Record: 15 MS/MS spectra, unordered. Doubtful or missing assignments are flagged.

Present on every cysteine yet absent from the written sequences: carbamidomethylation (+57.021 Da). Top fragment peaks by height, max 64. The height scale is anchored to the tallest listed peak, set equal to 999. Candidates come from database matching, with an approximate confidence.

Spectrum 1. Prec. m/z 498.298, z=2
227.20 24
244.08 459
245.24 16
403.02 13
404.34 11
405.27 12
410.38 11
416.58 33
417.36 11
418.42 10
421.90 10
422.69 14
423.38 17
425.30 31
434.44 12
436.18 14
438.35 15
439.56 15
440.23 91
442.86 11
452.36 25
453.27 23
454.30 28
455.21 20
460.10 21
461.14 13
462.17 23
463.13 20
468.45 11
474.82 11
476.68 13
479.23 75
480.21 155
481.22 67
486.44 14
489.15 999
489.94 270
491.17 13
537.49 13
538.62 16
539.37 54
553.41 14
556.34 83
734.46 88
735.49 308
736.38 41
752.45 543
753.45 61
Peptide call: EPKTPKAPK
Confidence: uncertain, 50%
Not ruled out: QPVLVSQPK (outside chance, 10%)
The evidence is split between these peptides.
Fragment annotation (best match):
244.08 y2
489.15 precursor-H2O++
734.46 b7-H2O
735.49 b7-NH3
736.38 b7-NH3 13C
752.45 b7
753.45 b7 13C

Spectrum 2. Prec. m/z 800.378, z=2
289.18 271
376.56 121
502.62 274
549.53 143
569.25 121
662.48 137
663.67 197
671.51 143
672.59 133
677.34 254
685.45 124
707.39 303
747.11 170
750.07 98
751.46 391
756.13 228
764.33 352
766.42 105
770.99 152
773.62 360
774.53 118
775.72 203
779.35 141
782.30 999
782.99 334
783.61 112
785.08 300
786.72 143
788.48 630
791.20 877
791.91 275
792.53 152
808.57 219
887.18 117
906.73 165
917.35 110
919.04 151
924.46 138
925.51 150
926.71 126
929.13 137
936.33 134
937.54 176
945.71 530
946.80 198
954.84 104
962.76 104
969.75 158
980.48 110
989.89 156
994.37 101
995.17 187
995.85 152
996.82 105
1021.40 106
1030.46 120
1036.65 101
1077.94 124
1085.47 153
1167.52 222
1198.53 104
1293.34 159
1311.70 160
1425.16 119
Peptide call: SVTEM(ox)EVMQFLNR
Confidence: secure, 98%
Mods: oxidation on M5
Backbone bonds with an ion: 7 of 12
Source protein: Telomerase protein component 1 (TEP1, Q99973)
Protein's organism: Homo sapiens
Fragment annotation:
289.18 y2
549.53 y4
677.34 y5
707.39 y11++
791.20 precursor-H2O++
808.57 y6
1036.65 y8
1198.53 b10
1311.70 b11

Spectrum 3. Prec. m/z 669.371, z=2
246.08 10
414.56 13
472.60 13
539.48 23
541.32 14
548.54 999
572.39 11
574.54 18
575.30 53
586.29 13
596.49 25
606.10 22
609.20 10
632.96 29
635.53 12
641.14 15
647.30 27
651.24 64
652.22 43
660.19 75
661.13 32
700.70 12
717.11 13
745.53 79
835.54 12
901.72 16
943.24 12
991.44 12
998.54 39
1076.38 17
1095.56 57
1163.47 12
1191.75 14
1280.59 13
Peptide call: not identified

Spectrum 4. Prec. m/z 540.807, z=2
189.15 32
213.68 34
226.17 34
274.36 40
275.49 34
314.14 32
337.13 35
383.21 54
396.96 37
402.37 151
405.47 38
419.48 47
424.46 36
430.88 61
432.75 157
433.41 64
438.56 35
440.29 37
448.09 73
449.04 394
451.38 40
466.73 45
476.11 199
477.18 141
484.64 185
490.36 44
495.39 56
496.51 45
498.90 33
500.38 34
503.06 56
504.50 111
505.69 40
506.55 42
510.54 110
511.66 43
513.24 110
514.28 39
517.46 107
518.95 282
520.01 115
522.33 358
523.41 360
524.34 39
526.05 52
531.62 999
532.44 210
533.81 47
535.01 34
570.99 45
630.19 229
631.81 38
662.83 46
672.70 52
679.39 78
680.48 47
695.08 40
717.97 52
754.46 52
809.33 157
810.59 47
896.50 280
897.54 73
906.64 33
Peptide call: LASYVEK(ox)VR
Confidence: probable, 95%
Mods: oxidation on K7
Backbone bonds with an ion: 4 of 8
Fragment annotation:
449.04 y7++
484.64 y8++
531.62 precursor-H2O++
809.33 y6
896.50 y7
897.54 y7 13C
906.64 b8

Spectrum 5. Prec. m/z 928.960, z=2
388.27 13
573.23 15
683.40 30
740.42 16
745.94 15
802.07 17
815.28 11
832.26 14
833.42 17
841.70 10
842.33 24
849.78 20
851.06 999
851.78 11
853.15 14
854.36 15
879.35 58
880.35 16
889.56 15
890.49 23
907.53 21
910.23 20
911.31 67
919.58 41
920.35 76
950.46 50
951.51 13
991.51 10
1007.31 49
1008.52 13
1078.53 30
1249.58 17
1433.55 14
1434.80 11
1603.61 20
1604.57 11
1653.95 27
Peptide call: not identified

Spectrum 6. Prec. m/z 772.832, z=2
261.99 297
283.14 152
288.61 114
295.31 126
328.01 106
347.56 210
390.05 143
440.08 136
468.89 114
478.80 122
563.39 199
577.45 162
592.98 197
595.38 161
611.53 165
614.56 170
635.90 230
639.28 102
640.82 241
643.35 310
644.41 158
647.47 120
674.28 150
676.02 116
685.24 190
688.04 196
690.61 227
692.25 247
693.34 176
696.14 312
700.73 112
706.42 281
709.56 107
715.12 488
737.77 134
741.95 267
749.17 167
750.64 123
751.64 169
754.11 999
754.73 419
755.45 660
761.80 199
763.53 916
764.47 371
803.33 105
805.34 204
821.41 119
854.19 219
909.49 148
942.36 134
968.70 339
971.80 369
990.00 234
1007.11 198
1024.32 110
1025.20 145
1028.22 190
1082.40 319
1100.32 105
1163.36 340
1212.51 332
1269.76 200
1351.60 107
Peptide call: not identified

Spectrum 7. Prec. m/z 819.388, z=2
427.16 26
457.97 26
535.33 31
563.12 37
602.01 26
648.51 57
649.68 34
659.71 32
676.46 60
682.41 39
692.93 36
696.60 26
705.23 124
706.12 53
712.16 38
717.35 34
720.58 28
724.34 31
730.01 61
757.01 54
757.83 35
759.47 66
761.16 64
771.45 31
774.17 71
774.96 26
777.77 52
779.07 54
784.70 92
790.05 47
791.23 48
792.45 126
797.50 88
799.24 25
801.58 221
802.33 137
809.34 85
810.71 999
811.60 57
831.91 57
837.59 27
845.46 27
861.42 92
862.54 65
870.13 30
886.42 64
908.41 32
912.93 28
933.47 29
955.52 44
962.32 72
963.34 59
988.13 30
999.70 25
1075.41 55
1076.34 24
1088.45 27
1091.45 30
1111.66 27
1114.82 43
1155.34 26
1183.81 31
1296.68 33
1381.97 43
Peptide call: unknown

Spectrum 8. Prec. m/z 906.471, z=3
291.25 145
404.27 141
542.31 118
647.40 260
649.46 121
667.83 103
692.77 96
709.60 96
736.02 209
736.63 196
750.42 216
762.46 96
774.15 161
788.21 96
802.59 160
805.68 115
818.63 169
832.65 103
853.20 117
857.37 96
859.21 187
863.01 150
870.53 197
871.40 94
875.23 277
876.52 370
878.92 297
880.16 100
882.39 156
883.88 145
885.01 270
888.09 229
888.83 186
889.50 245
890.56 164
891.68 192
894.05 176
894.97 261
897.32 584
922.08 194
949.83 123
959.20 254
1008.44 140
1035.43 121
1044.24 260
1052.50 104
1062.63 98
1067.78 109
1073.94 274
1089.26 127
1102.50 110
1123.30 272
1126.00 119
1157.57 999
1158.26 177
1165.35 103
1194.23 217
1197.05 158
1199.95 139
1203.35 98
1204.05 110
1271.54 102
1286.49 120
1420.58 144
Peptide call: (ac)-AAQCVTKVALNVSCANLLDKDIGSK
Confidence: secure, 99%
Mods: acetylation on the N-terminus
Backbone bonds with an ion: 13 of 24
Source protein: Copine-3 (CPNE3, O75131)
Protein's organism: Homo sapiens
Fragment annotation:
291.25 y3
404.27 y4
647.40 y6
649.46 b12++
667.83 y12++
692.77 b13++
762.46 y7
802.59 y22+++
882.39 b8-H2O
922.08 b17++
959.20 y18++
1073.94 y20++
1102.50 y10
1123.30 y21++
1157.57 b21++
1203.35 y22++
1286.49 b24++
1420.58 y13

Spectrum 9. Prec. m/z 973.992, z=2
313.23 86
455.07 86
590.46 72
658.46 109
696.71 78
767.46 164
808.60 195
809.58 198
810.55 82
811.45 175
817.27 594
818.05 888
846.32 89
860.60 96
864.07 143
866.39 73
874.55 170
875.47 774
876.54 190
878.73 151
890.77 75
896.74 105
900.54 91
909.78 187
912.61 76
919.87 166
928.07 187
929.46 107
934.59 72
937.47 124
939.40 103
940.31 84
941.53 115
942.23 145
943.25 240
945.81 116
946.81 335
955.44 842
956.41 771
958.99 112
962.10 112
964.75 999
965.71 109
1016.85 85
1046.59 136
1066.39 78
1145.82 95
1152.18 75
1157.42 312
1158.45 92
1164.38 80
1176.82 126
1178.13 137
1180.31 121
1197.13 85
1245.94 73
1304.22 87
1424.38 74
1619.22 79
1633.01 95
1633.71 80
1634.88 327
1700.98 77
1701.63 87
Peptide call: unidentified

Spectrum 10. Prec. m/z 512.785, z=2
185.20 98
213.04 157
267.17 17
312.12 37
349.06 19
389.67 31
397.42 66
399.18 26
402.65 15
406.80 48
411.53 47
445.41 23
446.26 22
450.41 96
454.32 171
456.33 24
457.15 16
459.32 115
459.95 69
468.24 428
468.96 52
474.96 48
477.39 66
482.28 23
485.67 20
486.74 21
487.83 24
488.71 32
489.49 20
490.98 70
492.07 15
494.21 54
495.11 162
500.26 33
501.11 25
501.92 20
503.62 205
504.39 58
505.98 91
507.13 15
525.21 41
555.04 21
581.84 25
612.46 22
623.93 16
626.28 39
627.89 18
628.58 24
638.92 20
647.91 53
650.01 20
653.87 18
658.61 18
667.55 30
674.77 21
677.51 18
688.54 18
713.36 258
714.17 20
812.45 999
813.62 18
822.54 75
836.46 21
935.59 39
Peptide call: no confident match

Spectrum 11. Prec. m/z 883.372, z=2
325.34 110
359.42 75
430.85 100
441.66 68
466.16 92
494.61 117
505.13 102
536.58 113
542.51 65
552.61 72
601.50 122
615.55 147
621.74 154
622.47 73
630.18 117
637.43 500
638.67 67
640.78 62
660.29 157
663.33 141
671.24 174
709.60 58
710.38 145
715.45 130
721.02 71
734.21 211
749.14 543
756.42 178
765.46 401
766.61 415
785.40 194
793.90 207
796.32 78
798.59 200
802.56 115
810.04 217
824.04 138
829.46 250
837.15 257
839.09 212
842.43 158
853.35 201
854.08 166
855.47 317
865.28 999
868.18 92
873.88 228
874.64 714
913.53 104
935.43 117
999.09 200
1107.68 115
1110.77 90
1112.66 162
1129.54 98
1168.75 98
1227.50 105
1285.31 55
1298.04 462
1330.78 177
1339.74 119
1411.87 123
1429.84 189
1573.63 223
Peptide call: none found

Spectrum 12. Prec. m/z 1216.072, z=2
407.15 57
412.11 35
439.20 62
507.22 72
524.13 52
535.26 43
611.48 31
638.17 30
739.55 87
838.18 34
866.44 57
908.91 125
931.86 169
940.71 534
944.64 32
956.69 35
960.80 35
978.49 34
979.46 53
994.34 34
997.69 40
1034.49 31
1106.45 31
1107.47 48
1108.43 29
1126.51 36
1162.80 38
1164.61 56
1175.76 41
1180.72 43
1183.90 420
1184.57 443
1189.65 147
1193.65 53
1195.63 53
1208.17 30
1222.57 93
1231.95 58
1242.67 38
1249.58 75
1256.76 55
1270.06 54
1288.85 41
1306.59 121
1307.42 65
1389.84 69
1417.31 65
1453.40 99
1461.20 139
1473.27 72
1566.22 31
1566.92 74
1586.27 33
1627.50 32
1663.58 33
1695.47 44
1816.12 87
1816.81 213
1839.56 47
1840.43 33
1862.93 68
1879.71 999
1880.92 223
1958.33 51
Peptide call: YGAFIPSELFGSEFFM(ox)GQLMK(ox)
Confidence: probable, 90%
Not ruled out: YGAFIPSELFGSEFFMGQLM(ox)K(ox) (outside chance, 10%)
Positional isomers that this scan does not fully resolve.
Mods: oxidation on M16 and oxidation on K21
Backbone bonds with an ion: 9 of 20
Source protein: Cytosolic phospholipase A2 beta (PLA2G4B, P0C869)
Protein's organism: Homo sapiens
Fragment annotation (best match):
407.15 y3
439.20 b4
535.26 y4
739.55 y6
931.86 y16-H2O++ or y16-NH3++
940.71 y16++
978.49 b9
1107.47 b10-H2O
1108.43 b10-H2O 13C
1164.61 b11-H2O
1249.58 y10
1306.59 y11
1307.42 y11 13C
1453.40 y12
1566.92 y13
1862.93 y16-NH3
1879.71 y16

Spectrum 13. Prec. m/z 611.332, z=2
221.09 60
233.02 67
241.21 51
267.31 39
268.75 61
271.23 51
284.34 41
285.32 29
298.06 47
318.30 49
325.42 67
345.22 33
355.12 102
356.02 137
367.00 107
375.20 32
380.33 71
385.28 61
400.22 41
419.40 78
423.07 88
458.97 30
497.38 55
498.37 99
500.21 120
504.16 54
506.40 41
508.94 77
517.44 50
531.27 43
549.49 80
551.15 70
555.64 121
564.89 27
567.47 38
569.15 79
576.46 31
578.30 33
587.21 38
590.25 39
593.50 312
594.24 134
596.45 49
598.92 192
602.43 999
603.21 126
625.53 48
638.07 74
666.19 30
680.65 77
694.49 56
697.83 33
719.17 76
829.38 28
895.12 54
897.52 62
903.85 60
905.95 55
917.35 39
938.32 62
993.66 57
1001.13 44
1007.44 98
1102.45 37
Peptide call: (-nh3)-QLVVKDGATYK(ox) picked at isotope +1
Confidence: secure, 98%
Mods: ammonia loss on the N-terminus and oxidation on K11
Backbone bonds with an ion: 4 of 10
Source protein: Adhesion G-protein coupled receptor V1 (ADGRV1, Q8WXG9)
Protein's organism: Homo sapiens
Fragment annotation:
423.07 b4
498.37 y4
555.64 y10++
897.52 y8

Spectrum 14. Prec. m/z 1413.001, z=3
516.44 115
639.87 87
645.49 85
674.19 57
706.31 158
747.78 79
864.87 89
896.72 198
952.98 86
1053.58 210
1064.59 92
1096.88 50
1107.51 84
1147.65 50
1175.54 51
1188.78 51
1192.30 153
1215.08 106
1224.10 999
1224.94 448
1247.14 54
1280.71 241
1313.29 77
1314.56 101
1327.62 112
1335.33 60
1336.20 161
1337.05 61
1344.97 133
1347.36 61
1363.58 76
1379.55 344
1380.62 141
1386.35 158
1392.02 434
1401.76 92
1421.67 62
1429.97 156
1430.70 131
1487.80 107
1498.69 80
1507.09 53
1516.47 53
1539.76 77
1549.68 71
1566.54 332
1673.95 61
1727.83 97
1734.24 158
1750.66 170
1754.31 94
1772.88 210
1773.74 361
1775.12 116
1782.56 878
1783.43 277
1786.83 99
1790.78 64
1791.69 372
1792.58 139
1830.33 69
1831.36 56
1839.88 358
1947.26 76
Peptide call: no confident match

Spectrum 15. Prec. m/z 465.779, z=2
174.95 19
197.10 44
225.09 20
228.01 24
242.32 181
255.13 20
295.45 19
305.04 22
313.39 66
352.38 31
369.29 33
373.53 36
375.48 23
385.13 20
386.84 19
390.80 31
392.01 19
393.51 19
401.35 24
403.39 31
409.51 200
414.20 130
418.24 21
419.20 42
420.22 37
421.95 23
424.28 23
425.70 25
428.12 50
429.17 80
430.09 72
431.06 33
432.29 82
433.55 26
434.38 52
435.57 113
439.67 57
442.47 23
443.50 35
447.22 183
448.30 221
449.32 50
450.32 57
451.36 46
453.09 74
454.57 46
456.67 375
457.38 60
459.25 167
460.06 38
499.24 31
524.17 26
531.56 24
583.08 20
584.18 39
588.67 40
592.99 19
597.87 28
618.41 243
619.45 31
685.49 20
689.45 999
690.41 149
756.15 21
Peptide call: QIAK(ox)LWR
Confidence: probable, 85%
Mods: oxidation on K4
Backbone bonds with an ion: 2 of 6
Source protein: Histone-lysine N-methyltransferase 2C (KMT2C, Q8NEZ4)
Protein's organism: Homo sapiens
Fragment annotation:
242.32 b2
313.39 b3
456.67 precursor-H2O++
618.41 y4
619.45 y4 13C
689.45 y5
690.41 y5 13C

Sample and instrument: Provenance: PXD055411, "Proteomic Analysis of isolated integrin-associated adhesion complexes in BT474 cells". Source species: Homo sapiens. Integrin-associated adhesion complexes were isolated from HER2-positive BT474 breast cancer cells plated on different extracellular matrix substrates (fibronectin, collagen, latency-associated peptide) and analysed by proteomics. The study relates to adhesion and receptor trafficking in the context of trastuzumab response, with repeated independent experiments each run as several fractions. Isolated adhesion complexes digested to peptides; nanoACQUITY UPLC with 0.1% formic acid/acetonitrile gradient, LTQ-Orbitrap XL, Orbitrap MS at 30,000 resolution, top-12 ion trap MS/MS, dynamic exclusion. Fragment masses are of low resolution, good to about 0.5 m/z.